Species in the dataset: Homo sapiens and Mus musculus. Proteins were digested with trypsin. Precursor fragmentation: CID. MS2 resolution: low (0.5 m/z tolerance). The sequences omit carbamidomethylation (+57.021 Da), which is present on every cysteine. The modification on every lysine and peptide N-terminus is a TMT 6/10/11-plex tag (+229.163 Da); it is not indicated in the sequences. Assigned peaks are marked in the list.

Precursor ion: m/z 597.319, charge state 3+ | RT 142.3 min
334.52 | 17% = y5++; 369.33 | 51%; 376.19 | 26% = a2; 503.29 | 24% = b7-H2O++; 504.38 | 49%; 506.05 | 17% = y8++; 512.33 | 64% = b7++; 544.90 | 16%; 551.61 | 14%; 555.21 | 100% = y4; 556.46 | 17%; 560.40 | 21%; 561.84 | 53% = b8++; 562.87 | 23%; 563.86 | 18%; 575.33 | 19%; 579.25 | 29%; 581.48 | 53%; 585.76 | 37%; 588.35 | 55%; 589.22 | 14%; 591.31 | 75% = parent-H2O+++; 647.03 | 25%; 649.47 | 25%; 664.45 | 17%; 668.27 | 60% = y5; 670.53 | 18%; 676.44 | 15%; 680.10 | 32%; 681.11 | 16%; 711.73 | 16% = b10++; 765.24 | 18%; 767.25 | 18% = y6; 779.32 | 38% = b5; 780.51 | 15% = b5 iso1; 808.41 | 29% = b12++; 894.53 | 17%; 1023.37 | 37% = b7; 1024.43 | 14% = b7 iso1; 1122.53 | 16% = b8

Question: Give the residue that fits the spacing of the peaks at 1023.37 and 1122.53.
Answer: Spacing 99.16 -> valine (V), residue mass 99.07.

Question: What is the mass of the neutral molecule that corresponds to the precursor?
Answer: Evaluating 3 × (m/z − 1.00728) gives 1788.935 Da.

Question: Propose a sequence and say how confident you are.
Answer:
* SSYLVDEVLWGHR	0.99

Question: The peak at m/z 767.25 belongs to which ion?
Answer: m/z 767.25, ion y6, the last 6 residues (VLWGHR), charge 1+.

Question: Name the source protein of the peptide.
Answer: G protein-activated inward rectifier potassium channel 3 (KCNJ9, Q92806, Homo sapiens), residues 291 to 303 (other genes whose proteins hold it: 1).

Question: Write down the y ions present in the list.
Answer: y4, y5, y6 and y8.

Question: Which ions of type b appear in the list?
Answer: b5, b7, b8, b10 and b12.